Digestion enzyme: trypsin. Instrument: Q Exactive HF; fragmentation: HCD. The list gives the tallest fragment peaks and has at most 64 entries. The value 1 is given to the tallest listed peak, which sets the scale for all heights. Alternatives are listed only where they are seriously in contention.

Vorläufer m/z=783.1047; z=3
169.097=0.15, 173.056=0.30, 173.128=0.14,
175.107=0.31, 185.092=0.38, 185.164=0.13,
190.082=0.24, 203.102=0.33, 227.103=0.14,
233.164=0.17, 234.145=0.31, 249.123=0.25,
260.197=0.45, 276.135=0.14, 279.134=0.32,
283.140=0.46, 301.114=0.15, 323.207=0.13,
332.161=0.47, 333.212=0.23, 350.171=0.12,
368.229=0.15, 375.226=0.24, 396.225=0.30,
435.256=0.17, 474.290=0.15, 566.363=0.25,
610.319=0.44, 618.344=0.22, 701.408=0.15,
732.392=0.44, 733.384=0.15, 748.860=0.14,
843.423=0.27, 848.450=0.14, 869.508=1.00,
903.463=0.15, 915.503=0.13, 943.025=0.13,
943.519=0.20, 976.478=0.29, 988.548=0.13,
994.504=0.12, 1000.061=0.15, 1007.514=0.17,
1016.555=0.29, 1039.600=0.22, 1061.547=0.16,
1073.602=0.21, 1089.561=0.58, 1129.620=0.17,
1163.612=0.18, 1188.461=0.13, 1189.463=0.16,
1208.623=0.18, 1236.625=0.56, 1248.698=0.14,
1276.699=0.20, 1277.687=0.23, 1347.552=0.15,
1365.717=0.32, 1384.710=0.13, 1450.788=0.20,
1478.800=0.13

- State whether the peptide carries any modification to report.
  None to report.

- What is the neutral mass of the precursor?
  The calculation (m/z − 1.00728) × 3 returns 2346.292 Da.

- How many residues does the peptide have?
  21 residues long.

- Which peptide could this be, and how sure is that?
  TTFITQRPSYLGLPANLVDLK
How sure: almost certain, 99%
Other candidates: none

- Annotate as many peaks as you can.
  {"175.107": "a2", "185.092": "b2-H2O", "203.102": "b2", "260.197": "y2", "283.140": "int PAN", "332.161": "b3-H2O", "350.171": "b3", "375.226": "y3", "396.225": "int LPAN", "435.256": "y8++", "474.290": "y4", "610.319": "int PANLVD", "701.408": "y6", "848.450": "b7", "869.508": "y8", "943.025": "y17++", "943.519": "y17++ isotope", "1039.600": "y10", "1365.717": "b12", "1478.800": "b13"}

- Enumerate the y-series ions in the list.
  y2, y3, y4, y6, y8, y10 and y17.